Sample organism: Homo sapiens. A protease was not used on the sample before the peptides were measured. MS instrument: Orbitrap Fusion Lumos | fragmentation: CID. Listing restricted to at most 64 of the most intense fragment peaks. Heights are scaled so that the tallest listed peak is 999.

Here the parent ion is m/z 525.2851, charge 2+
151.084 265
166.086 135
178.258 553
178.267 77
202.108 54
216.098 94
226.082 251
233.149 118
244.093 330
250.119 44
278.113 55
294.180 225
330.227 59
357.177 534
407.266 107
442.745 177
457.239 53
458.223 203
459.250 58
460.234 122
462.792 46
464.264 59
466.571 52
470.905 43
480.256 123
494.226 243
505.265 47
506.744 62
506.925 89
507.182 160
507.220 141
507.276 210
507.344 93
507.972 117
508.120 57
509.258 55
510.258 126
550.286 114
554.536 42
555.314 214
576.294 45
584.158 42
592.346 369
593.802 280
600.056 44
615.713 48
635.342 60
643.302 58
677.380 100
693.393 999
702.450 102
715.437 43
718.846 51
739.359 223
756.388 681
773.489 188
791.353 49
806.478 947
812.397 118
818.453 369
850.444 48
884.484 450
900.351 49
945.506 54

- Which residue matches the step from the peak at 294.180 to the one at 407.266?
  gap=113.086; residue=leucine or isoleucine (L/I); residue mass=113.084

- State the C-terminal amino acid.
  F, that is, phenylalanine.

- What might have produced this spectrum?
  - NEITGQIKF (99%)

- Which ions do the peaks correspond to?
  166.086 = y1; 216.098 = a2; 226.082 = b2-H2O; 244.093 = b2; 294.180 = y2; 357.177 = b3; 407.266 = y3; 442.745 = b8 2+; 458.223 = b4; 592.346 = y5; 643.302 = b6; 693.393 = y6; 739.359 = b7-NH3; 756.388 = b7; 806.478 = y7; 884.484 = b8

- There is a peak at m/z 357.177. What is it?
  Peak m/z 357.177 -> b3: the first 3 residues (NEI), charge 1+.

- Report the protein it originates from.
  Ufm1-specific protease 2 (UFSP2, Q9NUQ7), residues 414 to 422.

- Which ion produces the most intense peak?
  Identity of m/z 693.393: y6 - the last 6 residues (TGQIKF), charge 1+.